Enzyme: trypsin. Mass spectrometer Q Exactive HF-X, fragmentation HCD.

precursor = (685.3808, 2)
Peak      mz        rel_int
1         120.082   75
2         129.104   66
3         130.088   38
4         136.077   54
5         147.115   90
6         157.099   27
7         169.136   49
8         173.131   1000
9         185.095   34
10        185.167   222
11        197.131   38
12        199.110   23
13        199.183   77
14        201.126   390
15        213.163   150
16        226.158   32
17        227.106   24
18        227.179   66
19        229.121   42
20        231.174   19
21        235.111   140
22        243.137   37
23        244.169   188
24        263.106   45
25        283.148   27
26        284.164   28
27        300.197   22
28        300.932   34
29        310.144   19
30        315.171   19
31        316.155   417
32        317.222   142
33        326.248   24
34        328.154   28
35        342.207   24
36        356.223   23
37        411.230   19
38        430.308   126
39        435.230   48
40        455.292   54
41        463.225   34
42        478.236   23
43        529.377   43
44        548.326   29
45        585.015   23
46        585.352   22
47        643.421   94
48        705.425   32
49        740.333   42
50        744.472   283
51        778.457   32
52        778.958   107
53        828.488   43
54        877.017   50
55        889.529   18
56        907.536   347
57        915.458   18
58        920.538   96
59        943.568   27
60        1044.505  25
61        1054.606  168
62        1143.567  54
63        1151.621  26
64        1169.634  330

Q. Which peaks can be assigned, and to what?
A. 173.131 -> a2; 316.155 -> b3; 201.126 -> b2; 907.536 -> y8; 1169.634 -> y10; 744.472 -> y7; 185.167 -> VL-28 internal; 1054.606 -> y9; 213.163 -> VL internal; 317.222 -> y3; 235.111 -> DF-28 internal; 430.308 -> y4; 643.421 -> y6; 147.115 -> y1; 120.082 -> immonium F; 129.104 -> y1-18; 136.077 -> immonium Y; 435.230 -> a4; 263.106 -> DF internal; 529.377 -> y5; 229.121 -> LD internal; 130.088 -> y1-17; 463.225 -> b4; 1151.621 -> y10-18; 478.236 -> YTNV internal; 300.197 -> y3-17; 315.171 -> TNV internal; 889.529 -> y8-18

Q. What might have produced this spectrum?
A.
1) SLDFYTNVLGLK (almost certain)
Likely also present: ILVEDLFEYTK [z=2] - 227.179 -> b2; 326.248 -> b3; 411.230 -> y3; 455.292 -> b4; 915.458 -> y7; 1044.505 -> y8; 1143.567 -> y9